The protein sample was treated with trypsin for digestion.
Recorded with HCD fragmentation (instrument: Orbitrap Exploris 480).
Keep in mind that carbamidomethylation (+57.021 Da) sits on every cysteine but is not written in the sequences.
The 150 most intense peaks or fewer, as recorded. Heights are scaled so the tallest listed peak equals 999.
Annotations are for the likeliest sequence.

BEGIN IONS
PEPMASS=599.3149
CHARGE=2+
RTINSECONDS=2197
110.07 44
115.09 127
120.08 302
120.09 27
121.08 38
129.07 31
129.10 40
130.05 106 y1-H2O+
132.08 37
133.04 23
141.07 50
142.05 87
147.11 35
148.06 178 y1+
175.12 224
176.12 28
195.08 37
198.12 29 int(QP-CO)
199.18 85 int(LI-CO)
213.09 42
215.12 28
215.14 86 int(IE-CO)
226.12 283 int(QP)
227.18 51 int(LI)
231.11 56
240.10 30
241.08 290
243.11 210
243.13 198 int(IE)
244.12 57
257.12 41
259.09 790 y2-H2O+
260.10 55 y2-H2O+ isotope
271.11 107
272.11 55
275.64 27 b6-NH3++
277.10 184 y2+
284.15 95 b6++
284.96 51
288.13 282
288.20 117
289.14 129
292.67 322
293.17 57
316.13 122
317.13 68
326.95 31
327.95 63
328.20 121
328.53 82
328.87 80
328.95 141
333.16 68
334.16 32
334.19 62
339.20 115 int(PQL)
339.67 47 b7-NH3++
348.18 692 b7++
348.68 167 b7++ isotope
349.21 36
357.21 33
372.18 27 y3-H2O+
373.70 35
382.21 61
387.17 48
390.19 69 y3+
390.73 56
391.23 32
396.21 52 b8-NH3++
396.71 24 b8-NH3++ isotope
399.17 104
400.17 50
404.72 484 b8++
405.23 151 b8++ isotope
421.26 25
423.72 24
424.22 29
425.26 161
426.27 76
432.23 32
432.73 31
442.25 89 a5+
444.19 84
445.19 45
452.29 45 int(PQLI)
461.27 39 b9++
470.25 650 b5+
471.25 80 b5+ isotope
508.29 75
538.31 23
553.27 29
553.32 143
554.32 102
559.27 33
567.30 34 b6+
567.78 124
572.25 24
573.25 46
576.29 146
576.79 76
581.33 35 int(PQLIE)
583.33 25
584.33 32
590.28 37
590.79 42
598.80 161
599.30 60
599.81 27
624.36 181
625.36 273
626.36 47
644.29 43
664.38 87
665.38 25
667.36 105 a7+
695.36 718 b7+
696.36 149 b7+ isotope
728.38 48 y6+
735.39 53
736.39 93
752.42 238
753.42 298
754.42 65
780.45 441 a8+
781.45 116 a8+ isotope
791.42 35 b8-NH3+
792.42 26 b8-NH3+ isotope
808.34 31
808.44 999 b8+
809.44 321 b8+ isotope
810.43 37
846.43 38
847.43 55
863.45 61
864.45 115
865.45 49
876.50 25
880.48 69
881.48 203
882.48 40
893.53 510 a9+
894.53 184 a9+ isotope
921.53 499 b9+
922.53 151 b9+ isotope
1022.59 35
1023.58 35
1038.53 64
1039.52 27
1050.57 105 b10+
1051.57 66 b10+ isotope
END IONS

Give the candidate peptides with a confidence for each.
1) ARGGQPQLIEE: 0.99

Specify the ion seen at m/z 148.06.
Peak at m/z 148.06, assigned y1+: the last residue (E), charge 1+.

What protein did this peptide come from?
Cruciferin CRU1 (CRU1, P33525, Brassica napus), residues 495 to 505; it is shared, with other genes numbering 5.

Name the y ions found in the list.
y1, y2, y3 and y6.